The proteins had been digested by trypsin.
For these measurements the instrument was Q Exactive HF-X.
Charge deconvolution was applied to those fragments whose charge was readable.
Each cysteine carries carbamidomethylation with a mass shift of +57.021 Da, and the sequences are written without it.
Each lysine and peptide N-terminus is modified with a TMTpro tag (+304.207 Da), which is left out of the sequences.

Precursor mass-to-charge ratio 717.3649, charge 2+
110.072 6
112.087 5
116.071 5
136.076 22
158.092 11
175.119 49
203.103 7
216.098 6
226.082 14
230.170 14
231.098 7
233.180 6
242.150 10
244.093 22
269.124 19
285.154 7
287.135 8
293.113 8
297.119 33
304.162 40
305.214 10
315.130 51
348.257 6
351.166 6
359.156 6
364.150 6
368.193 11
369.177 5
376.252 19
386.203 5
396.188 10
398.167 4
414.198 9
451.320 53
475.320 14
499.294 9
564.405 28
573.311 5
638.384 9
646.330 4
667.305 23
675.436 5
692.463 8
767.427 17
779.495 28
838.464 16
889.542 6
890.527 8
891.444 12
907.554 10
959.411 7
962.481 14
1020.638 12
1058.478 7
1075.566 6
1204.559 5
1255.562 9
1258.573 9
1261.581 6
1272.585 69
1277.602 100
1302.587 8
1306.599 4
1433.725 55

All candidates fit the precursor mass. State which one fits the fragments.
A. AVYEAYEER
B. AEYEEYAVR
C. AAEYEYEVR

Answer: A

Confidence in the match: very strong
Identified fragments:
- 112.09: Imm-R-NH3
- 136.08: Imm-Y
- 158.09: y1-NH3
- 175.12: y1
- 287.14: y2-NH3
- 304.16: y2
- 305.21: whole tag
- 348.26: a1
- 364.15: internal-YEA
- 376.25: b1
- 475.32: b2
- 638.38: b3
- 667.31: y5
- 767.43: b4
- 838.46: b5
- 959.41: y7
- 1058.48: y8
- 1433.73: precursor